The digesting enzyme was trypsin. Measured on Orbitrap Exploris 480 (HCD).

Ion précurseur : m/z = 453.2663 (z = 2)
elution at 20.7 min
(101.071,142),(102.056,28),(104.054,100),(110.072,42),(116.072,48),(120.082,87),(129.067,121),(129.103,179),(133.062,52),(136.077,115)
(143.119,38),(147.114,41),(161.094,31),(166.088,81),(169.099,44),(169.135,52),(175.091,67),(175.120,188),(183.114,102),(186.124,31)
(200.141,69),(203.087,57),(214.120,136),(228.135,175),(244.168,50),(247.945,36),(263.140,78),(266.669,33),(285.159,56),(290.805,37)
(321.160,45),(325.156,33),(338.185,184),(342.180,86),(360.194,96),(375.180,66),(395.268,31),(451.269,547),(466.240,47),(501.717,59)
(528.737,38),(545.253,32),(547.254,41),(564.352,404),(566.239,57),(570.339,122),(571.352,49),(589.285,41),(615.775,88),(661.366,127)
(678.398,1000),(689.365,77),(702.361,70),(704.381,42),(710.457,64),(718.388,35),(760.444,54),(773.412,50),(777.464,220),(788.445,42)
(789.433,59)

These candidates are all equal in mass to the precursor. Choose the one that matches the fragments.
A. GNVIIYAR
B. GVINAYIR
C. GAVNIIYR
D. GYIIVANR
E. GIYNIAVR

The answer is C. Matched b and y ions: 1 for A, 2 for B, 9 for C, 2 for D and 1 for E.

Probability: 99%
Assigned peaks: 101.071 (a2), 129.067 (b2), 136.077 (Y immonium), 175.120 (y1), 186.124 (int VN-CO), 200.141 (a3), 214.120 (int VN), 228.135 (b3), 285.159 (int AVN), 321.160 (y2-NH3), 325.156 (b4-NH3), 338.185 (y2), 342.180 (b4), 451.269 (y3), 564.352 (y4), 661.366 (y5-NH3), 678.398 (y5), 760.444 (y6-NH3), 777.464 (y6)